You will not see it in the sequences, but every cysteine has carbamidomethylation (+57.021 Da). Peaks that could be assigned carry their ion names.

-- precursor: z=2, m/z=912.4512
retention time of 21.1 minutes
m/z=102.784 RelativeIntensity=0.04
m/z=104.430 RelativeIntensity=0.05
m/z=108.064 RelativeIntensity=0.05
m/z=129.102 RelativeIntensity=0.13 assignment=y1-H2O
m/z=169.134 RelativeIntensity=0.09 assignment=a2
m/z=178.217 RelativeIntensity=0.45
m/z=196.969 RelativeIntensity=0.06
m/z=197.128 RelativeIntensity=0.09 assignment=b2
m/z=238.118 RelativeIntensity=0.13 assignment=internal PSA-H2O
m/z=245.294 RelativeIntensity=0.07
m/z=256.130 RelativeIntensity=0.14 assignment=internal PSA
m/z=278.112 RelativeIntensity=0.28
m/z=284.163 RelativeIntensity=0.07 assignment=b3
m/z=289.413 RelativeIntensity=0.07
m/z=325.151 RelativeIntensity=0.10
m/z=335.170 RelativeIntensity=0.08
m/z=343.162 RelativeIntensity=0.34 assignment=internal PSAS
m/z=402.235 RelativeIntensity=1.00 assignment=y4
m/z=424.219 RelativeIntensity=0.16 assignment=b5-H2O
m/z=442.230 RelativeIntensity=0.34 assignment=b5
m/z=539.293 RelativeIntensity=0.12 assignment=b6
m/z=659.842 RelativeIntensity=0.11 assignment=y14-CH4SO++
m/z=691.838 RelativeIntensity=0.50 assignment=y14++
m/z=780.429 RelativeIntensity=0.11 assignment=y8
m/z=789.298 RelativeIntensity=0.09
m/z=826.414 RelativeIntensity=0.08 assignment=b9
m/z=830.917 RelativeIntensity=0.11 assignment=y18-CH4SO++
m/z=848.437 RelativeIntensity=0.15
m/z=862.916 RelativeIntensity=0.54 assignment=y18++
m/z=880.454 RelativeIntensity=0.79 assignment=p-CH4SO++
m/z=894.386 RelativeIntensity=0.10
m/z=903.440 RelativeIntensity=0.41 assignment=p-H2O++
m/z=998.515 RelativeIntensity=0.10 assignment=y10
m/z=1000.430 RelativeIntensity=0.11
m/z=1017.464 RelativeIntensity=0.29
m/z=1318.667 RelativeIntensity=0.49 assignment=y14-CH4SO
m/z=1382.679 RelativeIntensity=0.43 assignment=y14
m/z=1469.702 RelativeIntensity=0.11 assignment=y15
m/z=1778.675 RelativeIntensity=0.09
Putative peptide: VPSASPTADM[Oxidation]AGALHPSAK
Conf.: 99%
Not ruled out: none in contention
Modified residues: oxidation on M10 | Chemical formula: C77H126N22O27S | Error: -0.3 ppm | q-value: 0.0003

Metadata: Recorded for this sample: run type: standard; material: synthetic tryptic peptide pool. The fragmentation method was HCD, and the measurements were made on Orbitrap Fusion ETD. Sample: chemically synthesised peptides.